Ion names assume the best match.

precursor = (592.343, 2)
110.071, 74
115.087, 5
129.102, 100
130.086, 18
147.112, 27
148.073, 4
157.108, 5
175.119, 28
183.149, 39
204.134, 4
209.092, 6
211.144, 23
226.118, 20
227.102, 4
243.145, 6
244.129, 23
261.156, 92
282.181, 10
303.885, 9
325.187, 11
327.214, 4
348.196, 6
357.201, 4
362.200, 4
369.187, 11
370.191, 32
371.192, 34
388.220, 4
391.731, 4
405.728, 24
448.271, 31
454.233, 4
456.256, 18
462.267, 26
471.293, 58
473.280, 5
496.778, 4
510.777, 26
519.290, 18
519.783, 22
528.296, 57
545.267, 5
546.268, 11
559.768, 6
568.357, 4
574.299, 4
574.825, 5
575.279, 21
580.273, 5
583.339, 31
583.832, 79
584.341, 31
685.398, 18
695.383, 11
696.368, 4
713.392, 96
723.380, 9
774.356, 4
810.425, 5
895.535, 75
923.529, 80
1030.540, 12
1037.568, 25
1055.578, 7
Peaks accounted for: y1-H2O at 129.102; y1-NH3 at 130.086; y1 at 147.112; internal PI-CO at 183.149; internal EP-H2O at 209.092; internal PI at 211.144; internal EP at 227.102; y2-H2O at 243.145; y2-NH3 at 244.129; y2 at 261.156; internal PIN at 325.187; b3 at 327.214; b6-H2O²⁺ at 348.196; b6²⁺ at 357.201; b7²⁺ at 405.728; b4 at 456.256; b8²⁺ at 462.267; y4 at 471.293; b9-NH3²⁺ at 510.777; b9²⁺ at 519.290; p-H2O²⁺ at 583.339; p-NH3²⁺ at 583.832; a6 at 685.398; b6-H2O at 695.383; b6-NH3 at 696.368; b6 at 713.392; a8 at 895.535; b8 at 923.529; b9 at 1037.568
Putative IDs:
#1 RVAEKEPINK	99%
Elemental formula: C51H90N16O16 | Theoretical neutral mass: 1182.6721 Da | Share of listed intensity explained: 66% | Cleavages seen: 6 of 9 | Species: Homo sapiens | Precursor neutral mass: 1182.671 Da | Order not shown by the fragments: R1-A3, K5-E6

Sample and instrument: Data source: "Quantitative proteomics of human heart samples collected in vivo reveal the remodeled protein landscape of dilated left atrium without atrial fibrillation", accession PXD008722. The sample originates from Homo sapiens. Experimental condition: material: right atrium biopsy; clinical group: mitral valve regurgitation; fraction: 7. The digestion used trypsin. Note that the data were acquired on Q Exactive with HCD fragmentation.